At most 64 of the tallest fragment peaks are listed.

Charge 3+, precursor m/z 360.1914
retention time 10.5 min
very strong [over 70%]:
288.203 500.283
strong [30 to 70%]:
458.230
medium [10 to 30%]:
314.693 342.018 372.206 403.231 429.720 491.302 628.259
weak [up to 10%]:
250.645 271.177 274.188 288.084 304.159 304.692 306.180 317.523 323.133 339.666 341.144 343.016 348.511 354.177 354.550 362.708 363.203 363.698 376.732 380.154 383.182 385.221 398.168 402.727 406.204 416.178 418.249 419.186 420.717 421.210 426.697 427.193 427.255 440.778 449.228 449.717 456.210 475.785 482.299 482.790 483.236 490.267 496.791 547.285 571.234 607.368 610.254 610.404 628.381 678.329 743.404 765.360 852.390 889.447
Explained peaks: 304.159 [y2 +ER] | 419.186 [y3 +D] | 547.285 [y4 +K] | 678.329 [y5 +M] | 339.666 [y5^2+] | 765.360 [y6 +S] | 383.182 [y6^2+] | 852.390 [y7 +S] | 426.697 [y7^2+] | 483.236 [y8^2+ +L]
Best candidate: ILSSMKDER
Match confidence: high, 90%
Elemental formula: C44H79N13O16S; Error: +3.3 ppm; Intensity explained: 6%; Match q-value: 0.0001; From protein: 6-phosphogluconate dehydrogenase, decarboxylating (gnd, Q1DDR1); Position in protein: 291-299; Protein's organism: Myxococcus xanthus
Probably co-isolated: YGNDKPDLR (3+, m/z 359.85): 288.203 [y2] | 403.231 [y3] | 500.283 [y4] | 628.381 [y5] | 743.404 [y6]

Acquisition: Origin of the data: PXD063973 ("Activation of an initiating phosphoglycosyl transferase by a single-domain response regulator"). The sample material stems from Myxococcus xanthus DK 1622. Sample details: strain: DK1622 background; material: cells. Cleavage enzyme: trypsin. Mass spectrometer Orbitrap Exploris 480, fragmentation HCD.